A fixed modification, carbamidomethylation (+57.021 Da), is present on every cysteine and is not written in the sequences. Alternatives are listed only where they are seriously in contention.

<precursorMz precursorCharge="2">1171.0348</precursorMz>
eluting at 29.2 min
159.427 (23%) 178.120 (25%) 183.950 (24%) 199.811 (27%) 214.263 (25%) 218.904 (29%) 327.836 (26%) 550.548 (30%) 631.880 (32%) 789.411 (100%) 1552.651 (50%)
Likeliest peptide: FCGPNRVNHYFCDM[Oxidation]APVIK
Conf.: 60%
Marked peaks: 789.411 is y7, 1552.651 is b12

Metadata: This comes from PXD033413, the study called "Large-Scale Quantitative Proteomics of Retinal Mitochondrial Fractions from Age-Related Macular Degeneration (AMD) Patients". This sample is of Homo sapiens origin. The sample: material: retinal pigment epithelium, organelle-enriched fraction; clinical group: no AMD (Minnesota Grading System stage 1). Enzymatic digestion was performed using trypsin. Spectra from Orbitrap Fusion Lumos.